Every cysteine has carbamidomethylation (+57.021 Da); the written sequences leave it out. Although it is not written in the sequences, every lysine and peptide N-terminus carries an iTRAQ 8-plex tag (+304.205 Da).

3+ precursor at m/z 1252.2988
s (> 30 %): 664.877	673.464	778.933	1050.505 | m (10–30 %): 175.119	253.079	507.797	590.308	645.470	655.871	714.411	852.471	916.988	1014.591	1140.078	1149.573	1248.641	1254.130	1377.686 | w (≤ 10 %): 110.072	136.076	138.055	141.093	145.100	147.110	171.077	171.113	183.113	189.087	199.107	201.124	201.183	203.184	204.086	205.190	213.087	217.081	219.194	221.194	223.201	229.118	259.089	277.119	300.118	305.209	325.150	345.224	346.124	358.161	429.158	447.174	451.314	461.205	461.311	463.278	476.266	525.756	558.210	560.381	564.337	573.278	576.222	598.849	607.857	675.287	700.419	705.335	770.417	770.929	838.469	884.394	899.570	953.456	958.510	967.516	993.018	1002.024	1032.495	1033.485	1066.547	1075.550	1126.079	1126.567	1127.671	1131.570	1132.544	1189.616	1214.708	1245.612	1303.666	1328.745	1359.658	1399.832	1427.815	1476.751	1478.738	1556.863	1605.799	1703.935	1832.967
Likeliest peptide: RVIPEDLSNVEFETSEEVEVVPTFDNMGLR
Posterior probability: 0.99
Runners-up: none in contention
Mods: only the fixed ones | Chemical formula: C157[13C]7H260N41[15N]O56S | Theoretical neutral mass: 3753.8714 Da | Backbone bonds with an ion: 25 of 29 | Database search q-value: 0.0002 | Species: Penaeus vannamei | Residues whose order the peaks leave open: P4-E5, S15-E16, T23-F24, G28-L29
Identified fragments: 171.077 is internal TS-H2O | 171.113 is internal GL | 175.119 is y1 | 183.113 is internal LS-H2O | 189.087 is internal TS | 199.107 is internal PT | 201.124 is internal LS | 217.081 is internal SE | 229.118 is internal DL | 277.119 is internal EF | 345.224 is y3 | 346.124 is internal SEE | 358.161 is internal EDL | 447.174 is internal ETSE | 461.205 is internal PTFD | 461.311 is b1 | 476.266 is y4 | 507.797 is b6++ | 525.756 is y9++ | 560.381 is b2 | 564.337 is b7++ | 573.278 is y5-NH3 | 590.308 is y5 | 598.849 is b8-H2O++ | 607.857 is b8++ | 645.470 is a3 | 655.871 is b9-H2O++ | 664.877 is b9++ | 673.464 is b3 | 705.335 is y6 | 714.411 is b10++ | 770.417 is b11-NH3++ | 778.933 is b11++ | 852.471 is b12++ | 899.570 is b5 | 916.988 is b13++ | 953.456 is y8 | 958.510 is b14-H2O++ | 967.516 is b14++ | 1002.024 is b15-H2O++ | 1014.591 is b6 | 1032.495 is y9-H2O | 1033.485 is y9-NH3 | 1050.505 is y9 | 1066.547 is b16-H2O++ | 1075.550 is b16++ | 1127.671 is b7 | 1131.570 is y10-H2O | 1132.544 is y10-NH3 | 1140.078 is b17++ | 1149.573 is y10 | 1189.616 is b18++ | 1214.708 is b8 | 1245.612 is b19-NH3++ | 1248.641 is y11 | 1254.130 is b19++ | 1303.666 is b20++ | 1328.745 is b9 | 1359.658 is y12-H2O | 1377.686 is y12 | 1427.815 is b10 | 1476.751 is y13 | 1556.863 is b11 | 1605.799 is y14 | 1703.935 is b12 | 1832.967 is b13

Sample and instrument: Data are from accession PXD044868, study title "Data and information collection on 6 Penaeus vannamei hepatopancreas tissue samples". Organism of origin: Penaeus vannamei. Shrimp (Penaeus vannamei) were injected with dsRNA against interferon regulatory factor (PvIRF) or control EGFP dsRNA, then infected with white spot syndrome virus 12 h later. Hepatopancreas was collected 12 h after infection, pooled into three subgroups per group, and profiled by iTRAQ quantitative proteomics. Sample conditions: material: hepatopancreas; treatment: white spot syndrome virus infection; time: 12 h post infection. The digestion used trypsin. Spectrometer: Q Exactive HF.